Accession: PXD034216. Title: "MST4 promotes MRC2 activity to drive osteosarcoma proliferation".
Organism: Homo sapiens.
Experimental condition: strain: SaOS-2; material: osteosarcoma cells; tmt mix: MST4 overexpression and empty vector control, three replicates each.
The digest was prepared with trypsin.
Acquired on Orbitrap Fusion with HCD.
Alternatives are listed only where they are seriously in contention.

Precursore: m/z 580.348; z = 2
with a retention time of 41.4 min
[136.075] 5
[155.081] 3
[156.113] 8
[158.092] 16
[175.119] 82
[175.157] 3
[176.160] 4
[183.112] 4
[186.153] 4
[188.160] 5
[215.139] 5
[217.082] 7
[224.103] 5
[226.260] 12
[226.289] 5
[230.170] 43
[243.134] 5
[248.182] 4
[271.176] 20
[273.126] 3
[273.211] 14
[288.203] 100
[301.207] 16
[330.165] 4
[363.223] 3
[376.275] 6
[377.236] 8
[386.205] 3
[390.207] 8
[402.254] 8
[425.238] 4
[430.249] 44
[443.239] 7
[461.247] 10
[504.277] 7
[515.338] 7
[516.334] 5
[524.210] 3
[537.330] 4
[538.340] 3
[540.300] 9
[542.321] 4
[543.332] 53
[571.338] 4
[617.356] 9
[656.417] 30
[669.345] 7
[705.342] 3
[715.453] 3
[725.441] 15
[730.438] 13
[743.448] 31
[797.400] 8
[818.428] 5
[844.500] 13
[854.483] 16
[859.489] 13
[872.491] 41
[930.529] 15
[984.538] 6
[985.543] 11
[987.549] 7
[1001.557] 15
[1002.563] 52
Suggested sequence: (+229.16)-AEIISEIR (very high)
Theoretical neutral mass: 1158.6811 Da; Intensity explained: 69%; Order taken from the database: none
Fragment ions:
158.092	y1-17
175.119	y1
215.139	internal EI-28
217.082	internal SE
230.170	tag ion
243.134	internal EI
271.176	y2-17
273.211	a1
288.203	y2
301.207	b1
330.165	internal ISE
402.254	a2
430.249	b2
504.277	y4
515.338	a3
543.332	b3
571.338	precursor-18^2
617.356	y5
656.417	b4
715.453	a5
725.441	b5-18
730.438	y6
743.448	b5
844.500	a6
854.483	b6-18
859.489	y7
872.491	b6